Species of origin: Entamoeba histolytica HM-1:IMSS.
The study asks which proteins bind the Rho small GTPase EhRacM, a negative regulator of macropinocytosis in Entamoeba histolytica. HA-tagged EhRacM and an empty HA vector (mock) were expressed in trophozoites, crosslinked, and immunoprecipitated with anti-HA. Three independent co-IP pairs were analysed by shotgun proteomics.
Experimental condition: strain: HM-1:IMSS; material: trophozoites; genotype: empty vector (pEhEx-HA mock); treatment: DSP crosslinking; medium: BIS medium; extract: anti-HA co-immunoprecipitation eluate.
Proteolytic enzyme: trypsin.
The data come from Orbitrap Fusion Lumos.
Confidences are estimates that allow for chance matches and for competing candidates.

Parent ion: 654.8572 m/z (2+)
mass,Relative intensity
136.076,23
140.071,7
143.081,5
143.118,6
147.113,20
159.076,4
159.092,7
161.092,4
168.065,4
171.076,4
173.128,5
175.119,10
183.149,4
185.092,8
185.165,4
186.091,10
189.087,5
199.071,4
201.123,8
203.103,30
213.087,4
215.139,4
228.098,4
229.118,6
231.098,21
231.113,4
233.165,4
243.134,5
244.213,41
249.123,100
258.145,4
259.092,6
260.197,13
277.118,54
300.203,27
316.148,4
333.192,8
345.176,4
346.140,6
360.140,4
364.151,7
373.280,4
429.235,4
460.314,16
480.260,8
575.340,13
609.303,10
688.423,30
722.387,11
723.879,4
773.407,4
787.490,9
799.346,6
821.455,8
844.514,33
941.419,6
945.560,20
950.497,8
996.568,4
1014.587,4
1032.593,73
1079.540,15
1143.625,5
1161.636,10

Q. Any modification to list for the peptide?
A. None to report.

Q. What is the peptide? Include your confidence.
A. FESTGVLDSIIK (secure)

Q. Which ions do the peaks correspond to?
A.
147.113 → y1 +K
260.197 → y2 +I
373.280 → y3 +I
460.314 → y4 +S
575.340 → y5 +D
688.423 → y6 +L
787.490 → y7 +V
844.514 → y8 +G
945.560 → y9 +T
1032.593 → y10 +S
1161.636 → y11 +E
277.118 → b2 +FE
364.151 → b3 +S
1014.587 → y10-H2O
1143.625 → y11-H2O
346.140 → b3-H2O
249.123 → a2
159.076 → int. TG
161.092 → int. ST-CO
171.076 → int. ST-H2O
173.128 → int. SI-CO
189.087 → int. ST
201.123 → int. SI
229.118 → int. LD
258.145 → int. TGV
316.148 → int. LDS
345.176 → int. STGV
429.235 → int. LDSI
Apparently also in the isolation window: TEEEVIEFWK, charge 2, m/z 655.32; its peaks: b2 231.098, y2 333.192, b3 360.140, y3 480.260, y4 609.303, y5 722.387, y6 821.455, y7 950.497, y8 1079.540